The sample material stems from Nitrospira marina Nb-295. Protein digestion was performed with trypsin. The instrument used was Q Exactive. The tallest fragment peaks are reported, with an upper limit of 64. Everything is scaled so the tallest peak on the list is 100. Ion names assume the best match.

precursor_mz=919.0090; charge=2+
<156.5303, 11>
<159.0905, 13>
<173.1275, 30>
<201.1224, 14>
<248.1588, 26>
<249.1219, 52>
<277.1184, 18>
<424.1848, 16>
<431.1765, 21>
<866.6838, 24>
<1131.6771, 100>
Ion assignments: y2 = 248.16; y10 = 1131.68; b2 = 201.12; b4 = 431.18; a2 = 173.13
Call: TVDDFKPYLVALNLTK
Chance of being right: 0.90
Could also be: none found
Theoretical neutral mass: 1836.0033 Da; Error: +0.1 ppm; Matched intensity: 59%; Backbone bonds with an ion: 4 of 15; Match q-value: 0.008; Precursor neutral mass: 1836.003 Da; Order not shown by the fragments: T1-V2, F5-K6, P7-L14, T15-K16